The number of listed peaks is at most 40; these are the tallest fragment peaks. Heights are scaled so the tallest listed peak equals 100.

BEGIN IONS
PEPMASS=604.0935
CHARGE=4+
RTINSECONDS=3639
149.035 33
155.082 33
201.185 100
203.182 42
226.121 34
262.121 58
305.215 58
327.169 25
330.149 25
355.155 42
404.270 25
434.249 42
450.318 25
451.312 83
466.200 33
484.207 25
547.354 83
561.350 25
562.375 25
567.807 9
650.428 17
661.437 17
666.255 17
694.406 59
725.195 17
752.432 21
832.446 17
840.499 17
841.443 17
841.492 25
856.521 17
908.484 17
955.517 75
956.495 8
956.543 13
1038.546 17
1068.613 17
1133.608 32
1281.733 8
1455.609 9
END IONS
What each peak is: y1 451.312; y5 908.484; y8 1133.608; b1 434.249; b3 694.406; b4 841.492; b5 955.517; b6 1068.613
Candidate sequences:
1) [iTRAQ8plex]-EIFFNILVPGAEEAQK[iTRAQ8plex] (almost certain)
Theoretical neutral mass: 2412.3514 Da | Mass error: -2.7 ppm | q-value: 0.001 | Protein: Protein OS-9 (OS9, Q13438) | Position in protein: 620-635 | Neutral mass: 2412.345 Da

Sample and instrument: The sample is from Homo sapiens. Sample details: strain: Calu-3; material: cells. Enzyme used for proteolysis: trypsin. The instrument in this experiment was TripleTOF 5600.